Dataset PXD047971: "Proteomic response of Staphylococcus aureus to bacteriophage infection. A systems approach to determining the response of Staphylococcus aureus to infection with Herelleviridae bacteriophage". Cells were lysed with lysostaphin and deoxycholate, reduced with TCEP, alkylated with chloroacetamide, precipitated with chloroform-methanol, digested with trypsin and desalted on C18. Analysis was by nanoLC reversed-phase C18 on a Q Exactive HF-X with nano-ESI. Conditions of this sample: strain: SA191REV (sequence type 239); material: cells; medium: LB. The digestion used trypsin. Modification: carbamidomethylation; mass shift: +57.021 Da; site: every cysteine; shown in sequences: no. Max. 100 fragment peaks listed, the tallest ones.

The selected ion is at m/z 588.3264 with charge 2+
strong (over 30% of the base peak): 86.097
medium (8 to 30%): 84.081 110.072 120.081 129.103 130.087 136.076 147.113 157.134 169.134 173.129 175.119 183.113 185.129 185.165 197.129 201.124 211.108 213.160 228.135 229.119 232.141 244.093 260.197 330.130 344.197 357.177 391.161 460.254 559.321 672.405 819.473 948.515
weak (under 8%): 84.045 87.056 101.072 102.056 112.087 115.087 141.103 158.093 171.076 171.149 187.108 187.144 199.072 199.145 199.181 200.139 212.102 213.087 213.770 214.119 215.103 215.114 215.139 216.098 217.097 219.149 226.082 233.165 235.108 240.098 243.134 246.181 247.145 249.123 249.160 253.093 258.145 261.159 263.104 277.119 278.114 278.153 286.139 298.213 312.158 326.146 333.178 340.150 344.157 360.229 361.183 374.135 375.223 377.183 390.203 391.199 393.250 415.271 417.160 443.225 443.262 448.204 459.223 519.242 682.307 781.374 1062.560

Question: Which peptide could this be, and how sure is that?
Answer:
1. INEFIVVEGR - 0.99

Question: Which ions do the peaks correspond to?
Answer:
86.097: immonium L/I
120.081: immonium F
559.321: y5
672.405: y6
228.135: b2
232.141: y2
175.119: y1
819.473: y7
201.124: internal VE-CO
244.093: internal NE
460.254: y4
948.515: y8
357.177: b3
229.119: internal VE
185.165: internal IV-CO
211.108: b2-NH3
391.161: internal NEF
213.160: internal IV
102.056: immonium E
158.093: y1-NH3
84.045: immonium E-H2O
87.056: immonium N
361.183: y3
216.098: internal NE-CO
340.150: b3-NH3
200.139: a2
261.159: internal FI
277.119: internal EF
215.114: y2-NH3
226.082: internal NE-H2O
249.123: internal EF-CO
199.145: internal VV
1062.560: y9
112.087: immonium R-NH3
233.165: internal FI-CO
344.157: y3-NH3
390.203: internal EFI
171.149: internal VV-CO
443.225: y4-NH3
360.229: internal FIV
286.139: internal VEG

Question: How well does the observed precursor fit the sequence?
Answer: The error is +3.1 ppm relative to the theoretical m/z of 588.3246.

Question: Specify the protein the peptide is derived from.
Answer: Ribonuclease M5 (rnmV, A0A6A8FGU2), residues 3 to 12; the same sequence is also encoded elsewhere (other genes: 1).

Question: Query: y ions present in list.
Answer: y1, y2, y3, y4, y5, y6, y7, y8 and y9.